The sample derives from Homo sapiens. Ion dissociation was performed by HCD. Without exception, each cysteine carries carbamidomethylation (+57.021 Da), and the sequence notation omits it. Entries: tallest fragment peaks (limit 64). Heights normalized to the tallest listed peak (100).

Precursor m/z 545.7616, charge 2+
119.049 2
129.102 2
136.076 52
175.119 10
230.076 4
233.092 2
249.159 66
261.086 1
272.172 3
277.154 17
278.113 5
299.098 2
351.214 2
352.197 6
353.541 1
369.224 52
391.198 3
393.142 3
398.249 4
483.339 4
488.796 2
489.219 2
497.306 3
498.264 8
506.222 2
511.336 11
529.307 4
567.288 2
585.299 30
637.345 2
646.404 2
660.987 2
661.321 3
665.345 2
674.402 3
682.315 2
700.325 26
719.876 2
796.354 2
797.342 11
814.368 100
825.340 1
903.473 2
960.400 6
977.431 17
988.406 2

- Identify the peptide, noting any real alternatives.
  LYNDSEPPR 99%

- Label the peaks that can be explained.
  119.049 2 ?
129.102 2 ?
136.076 52 Y immonium
175.119 10 y1
230.076 4 int. ND
233.092 2 ?
249.159 66 a2
261.086 1 ?
272.172 3 y2
277.154 17 b2
278.113 5 int. YN
299.098 2 ?
351.214 2 y3-H2O
352.197 6 y3-NH3
353.541 1 ?
369.224 52 y3
391.198 3 b3
393.142 3 int. YND
398.249 4 ?
483.339 4 ?
488.796 2 ?
489.219 2 y8++
497.306 3 ?
498.264 8 y4
506.222 2 b4
511.336 11 ?
529.307 4 ?
567.288 2 y5-H2O
585.299 30 y5
637.345 2 ?
646.404 2 ?
660.987 2 ?
661.321 3 ?
665.345 2 ?
674.402 3 ?
682.315 2 y6-H2O
700.325 26 y6
719.876 2 ?
796.354 2 y7-H2O
797.342 11 y7-NH3
814.368 100 y7
825.340 1 ?
903.473 2 ?
960.400 6 y8-NH3
977.431 17 y8
988.406 2 ?

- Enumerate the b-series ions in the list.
  b2, b3 and b4.

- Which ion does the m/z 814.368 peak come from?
  mz=814.368; ion=y7; description=the last 7 residues (NDSEPPR), charge 1+